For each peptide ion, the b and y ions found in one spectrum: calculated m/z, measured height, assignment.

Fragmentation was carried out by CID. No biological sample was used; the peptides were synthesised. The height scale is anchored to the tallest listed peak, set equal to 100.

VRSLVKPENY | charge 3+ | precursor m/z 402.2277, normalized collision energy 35
182.08 22 y1+
228.65 3 b4++
278.18 22 b5++
342.23 11 b6++
375.20 3 y6++
390.76 36 b7++
455.28 19 b8++
456.29 11 b4+
512.30 100 b9++
522.22 6 y4+
555.36 8 b5+
650.31 8 y5+

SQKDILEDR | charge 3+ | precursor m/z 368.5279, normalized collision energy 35
175.12 4 y1+
210.10 2 y3++
216.10 8 b2+
230.11 2 b4++
266.64 18 y4++
286.66 9 b5++
290.15 18 y2+
323.18 2 y5++
343.20 38 b6++
407.72 5 b7++
419.19 100 y3+
444.74 39 y7++
459.22 8 b4+
465.23 3 b8++
508.77 4 y8++
532.27 17 y4+
572.30 35 b5+
685.39 3 b6+

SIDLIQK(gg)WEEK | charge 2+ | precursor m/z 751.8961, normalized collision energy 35
276.16 8 y2+
316.15 37 b3+
405.20 11 y3+
429.23 31 b4+
481.24 2 y6++
537.78 10 y7++
542.32 17 b5+
591.28 49 y4+
594.32 19 y8++
651.84 71 y9++
670.38 8 b6+
708.38 3 y10++
833.42 51 y5+
912.51 23 b7+
961.47 100 y6+
1074.56 42 y7+
1098.59 16 b8+
1187.64 9 y8+
1227.64 15 b9+
1302.67 15 y9+
1356.68 14 b10+

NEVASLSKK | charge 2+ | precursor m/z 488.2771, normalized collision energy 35
147.11 2 y1+
244.09 53 b2+
275.21 2 y2+
343.16 46 b3+
362.24 7 y3+
366.73 4 y7++
414.20 10 b4+
415.22 3 b8++
431.26 15 y8++
475.32 7 y4+
562.36 26 y5+
614.31 2 b6+
633.39 100 y6+
701.35 2 b7+
732.46 98 y7+
829.44 4 b8+
861.50 2 y8+

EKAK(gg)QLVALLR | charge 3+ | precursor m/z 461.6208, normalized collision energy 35
175.12 2 y1+
236.67 1 y4++
286.16 10 b4++
288.20 10 y2+
342.74 5 y6++
350.19 2 b5++
401.29 25 y3+
406.73 11 b6++
472.32 100 y4+
491.79 6 b8++
548.33 5 b9++
563.36 4 y9++
571.39 43 y5+
604.87 2 b10++
684.48 11 y6+
699.38 3 b5+
812.54 3 y7+

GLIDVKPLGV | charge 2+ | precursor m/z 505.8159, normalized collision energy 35
171.11 9 b2+
175.11 4 y2+
284.20 22 b3+
385.24 35 y4+
399.22 16 b4+
420.76 100 y8++
447.28 2 b9++
477.31 1 y9++
498.29 5 b5+
513.34 52 y5+
612.41 33 y6+
626.39 5 b6+
723.44 1 b7+
727.43 92 y7+
836.52 12 b8+
840.52 32 y8+
893.55 7 b9+

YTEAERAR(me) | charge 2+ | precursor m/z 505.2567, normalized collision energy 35
189.13 29 y1+
260.17 22 y2+
265.12 28 b2+
273.16 3 y4++
308.68 100 y5++
373.20 19 y6++
375.67 22 b6++
394.16 7 b3+
411.19 7 b7++
416.27 48 y3+
423.73 26 y7++
465.20 14 b4+
545.32 11 y4+
594.24 8 b5+
616.35 20 y5+
745.40 21 y6+
750.34 24 b6+
821.38 35 b7+
846.44 1 y7+

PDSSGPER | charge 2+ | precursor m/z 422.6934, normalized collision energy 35
175.12 11 y1+
213.09 44 b2+
300.12 17 b3+
304.16 1 y2+
387.15 8 b4+
401.21 24 y3+
444.17 2 b5+
458.24 39 y4+
541.23 2 b6+
545.27 25 y5+
632.30 100 y6+
670.27 5 b7+
747.33 36 y7+

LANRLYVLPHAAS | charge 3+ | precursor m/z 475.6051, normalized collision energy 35
177.09 2 y2+
185.13 18 b2+
228.14 4 b4++
241.62 4 y5++
284.68 7 b5++
298.16 23 y6++
299.17 2 b3+
347.70 19 y7++
366.21 46 b6++
385.18 16 y4+
415.75 100 b7++
429.23 17 y8++
455.27 21 b4+
482.24 91 y5+
485.77 3 y9++
520.82 4 b9++
563.82 5 y10++
568.36 27 b5+
589.35 16 b10++
595.32 73 y6+
620.84 96 y11++
624.86 17 b11++
656.36 66 y12++
660.38 58 b12++
694.39 60 y7+
731.42 29 b6+
830.49 45 b7+
857.45 9 y8+
943.57 4 b8+

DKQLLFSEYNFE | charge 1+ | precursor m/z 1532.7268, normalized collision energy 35
485.27 18 b4+
572.24 15 y4+
598.36 28 b5+
701.28 23 y5+
745.42 95 b6+
788.31 15 y6+
832.46 41 b7+
935.38 26 y7+
961.50 82 b8+
1048.46 13 y8+
1124.56 100 b9+
1161.55 10 y9+
1238.61 72 b10+
1289.60 8 y10+
1385.67 44 b11+
1417.70 18 y11+

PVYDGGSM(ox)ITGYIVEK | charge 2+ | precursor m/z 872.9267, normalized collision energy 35
276.16 7 y2+
360.19 15 b3+
375.22 32 y3+
461.77 1 y8++
475.22 51 b4+
488.31 32 y4+
532.24 6 b5+
535.28 2 y9++
578.80 2 y10++
589.26 6 b6+
607.31 2 y11++
635.82 9 y12++
651.37 16 y5+
676.29 10 b7+
693.33 5 y13++
708.39 61 y6+
774.87 79 y14++
809.44 100 y7+
823.33 37 b8+
824.40 19 y15++
922.52 38 y8+
936.41 23 b9+
1037.46 17 b10+
1069.56 29 y9+
1094.48 10 b11+
1156.59 42 y10+
1213.61 25 y11+
1257.55 22 b12+
1270.63 84 y12+
1370.63 25 b13+
1385.66 47 y13+
1469.70 16 b14+
1548.73 48 y14+
1598.74 8 b15+
1647.79 2 y15+

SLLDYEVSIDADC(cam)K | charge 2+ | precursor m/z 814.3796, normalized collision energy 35
307.14 34 y2+
314.21 4 b3+
422.17 28 y3+
429.23 13 b4+
493.21 35 y4+
592.30 19 b5+
600.27 2 y10++
608.23 100 y5+
657.78 2 y11++
714.32 37 y12++
721.34 84 b6+
770.86 1 y13++
808.35 64 y7+
820.41 7 b7+
907.44 97 b8+
1020.52 18 b9+
1036.46 66 y9+
1135.55 19 b10+
1199.52 37 y10+
1206.59 14 b11+
1314.55 40 y11+
1321.62 15 b12+
1427.64 15 y12+
1481.65 6 b13+